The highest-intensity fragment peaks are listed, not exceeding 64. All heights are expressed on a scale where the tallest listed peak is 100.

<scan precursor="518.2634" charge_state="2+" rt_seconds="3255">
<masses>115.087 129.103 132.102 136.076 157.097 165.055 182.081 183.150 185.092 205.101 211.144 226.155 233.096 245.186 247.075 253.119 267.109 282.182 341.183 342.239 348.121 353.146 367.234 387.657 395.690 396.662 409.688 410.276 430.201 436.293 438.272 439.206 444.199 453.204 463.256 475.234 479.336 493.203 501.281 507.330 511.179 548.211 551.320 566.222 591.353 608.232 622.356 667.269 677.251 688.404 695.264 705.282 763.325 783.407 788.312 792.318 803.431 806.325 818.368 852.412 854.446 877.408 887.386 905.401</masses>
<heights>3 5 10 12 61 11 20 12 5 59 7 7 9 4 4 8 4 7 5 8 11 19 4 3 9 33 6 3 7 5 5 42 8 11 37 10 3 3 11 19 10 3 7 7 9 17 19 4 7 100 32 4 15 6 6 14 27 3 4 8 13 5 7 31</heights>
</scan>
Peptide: TMDPKPLAY
Conf.: 0.99
Modifications: none
Elemental formula: C47H74N10O14S
Calculated monoisotopic mass: 1034.5107 Da
Mass error: +1.5 ppm
Explained intensity: 40%
Bonds covered: 6 of 8
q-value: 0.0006
Species: Homo sapiens
Measured neutral mass: 1034.512 Da
Order taken from the database: T1-M2, P6-L7
Assignments: Y immonium (136.08), y1 (182.08), a2 (205.10), b2 (233.10), y2 (253.12), internal PLA (282.18), internal DPK (341.18), b3 (348.12), internal KPLA (410.28), internal PKPL (436.29), y4 (463.26), internal PKPLA (507.33), y5 (591.35), y6 (688.40), b7 (783.41), y7 (803.43), b8 (854.45)
Likely also present: SPDEHEPLL [z=2] - y1 (132.10), b2 (185.09), y2 (245.19), y3 (342.24), b5 (566.22), b6 (695.26), b7 (792.32), y7 (852.41), b8 (905.40)

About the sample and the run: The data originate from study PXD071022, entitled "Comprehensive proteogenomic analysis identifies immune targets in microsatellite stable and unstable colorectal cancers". The sample material stems from Homo sapiens. Conditions of this sample: material: primary tumor tissue (large intestine); clinical group: colorectal adenocarcinoma; extract: HLA class I peptides (W6/32 immunoprecipitation). The workflow contained no protease digestion step. Note that the instrument was Orbitrap Ascend.